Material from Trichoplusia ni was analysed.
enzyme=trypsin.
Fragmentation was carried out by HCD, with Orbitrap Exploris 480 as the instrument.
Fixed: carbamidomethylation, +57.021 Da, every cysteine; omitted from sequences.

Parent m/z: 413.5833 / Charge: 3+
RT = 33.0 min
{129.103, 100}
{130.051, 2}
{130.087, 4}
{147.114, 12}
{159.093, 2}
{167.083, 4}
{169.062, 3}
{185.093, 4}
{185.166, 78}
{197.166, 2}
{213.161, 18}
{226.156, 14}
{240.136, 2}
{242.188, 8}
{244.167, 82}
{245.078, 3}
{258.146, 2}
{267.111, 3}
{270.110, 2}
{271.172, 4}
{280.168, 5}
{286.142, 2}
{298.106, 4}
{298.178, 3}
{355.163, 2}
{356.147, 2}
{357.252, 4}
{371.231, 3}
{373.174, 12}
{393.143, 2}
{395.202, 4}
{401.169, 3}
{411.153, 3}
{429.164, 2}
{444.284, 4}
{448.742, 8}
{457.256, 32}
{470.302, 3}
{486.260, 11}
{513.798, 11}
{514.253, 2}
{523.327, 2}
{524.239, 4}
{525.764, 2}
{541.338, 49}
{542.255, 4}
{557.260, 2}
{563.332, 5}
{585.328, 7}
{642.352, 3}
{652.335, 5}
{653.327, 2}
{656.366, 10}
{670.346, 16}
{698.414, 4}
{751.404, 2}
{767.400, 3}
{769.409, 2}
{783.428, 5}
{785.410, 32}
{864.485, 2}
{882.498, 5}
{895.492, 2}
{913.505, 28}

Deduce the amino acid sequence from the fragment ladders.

Neutral precursor mass: 1237.728 Da, from m/z 413.5833 at charge 3+.

We read the y series from the C-terminus, starting from water plus a proton (19.018):
y1 147.114: +128.096 = K
y2 244.167: +97.053 = P
y3 357.252: +113.085 = L/I
y4 444.284: +87.032 = S
y5 541.338: +97.054 = P
y6 656.366: +115.028 = D
y7 785.410: +129.044 = E
y8 913.505: +128.095 = K
Subtracting the last y ion from MH+: 325.23 = a gap, left open

b series, reading in from the N-terminus, initial value a proton (1.007):
b2 213.161: +212.154 = a gap that may be L/I + V (this step gives no order)
b? 698.414: +485.253 = a gap, left open
b? 882.498: +184.084 = a gap that may be P + S (this step gives no order)
Step from the last b ion to MH+ less water: 338.23 = a gap, left open

Joining the ladders at b 213.161 and y 913.505: 113.08 = L/I

So far the sequence reads {212.154}LKEDPSLPK, with masses in place of the unread parts. I and L are not distinguished.

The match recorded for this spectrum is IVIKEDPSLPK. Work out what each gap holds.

Gap 212.154 -> IV (212.152)
Whole peptide: calculated 1237.728 Da, measured 1237.728.

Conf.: 0.99
Ion assignments: 129.103 (y1-H2O), 244.167 (y2), 185.166 (a2), 541.338 (y5), 785.410 (y7), 457.256 (y8 2+), 913.505 (y8), 213.161 (b2), 226.156 (y2-H2O), 147.114 (y1), 373.174 (internal KED), 486.260 (internal IKED), 513.798 (y9 2+), 656.366 (y6), 448.742 (y8-NH3 2+), 242.188 (internal IK), 882.498 (b8), 280.168 (internal PSL-H2O), 563.332 (y10 2+), 444.284 (y4), 357.252 (y3), 167.083 (internal PS-H2O), 271.172 (y5 2+), 698.414 (b6), 185.093 (internal PS), 130.087 (y1-NH3), 245.078 (internal ED), 767.400 (y7-H2O), 298.178 (internal PSL), 371.231 (internal IKE), 470.302 (internal VIKE), 895.492 (y8-H2O), 240.136 (internal KE-H2O), 523.327 (y5-H2O), 429.164 (internal EDPS), 258.146 (internal KE), 355.163 (internal KED-H2O), 864.485 (b8-H2O)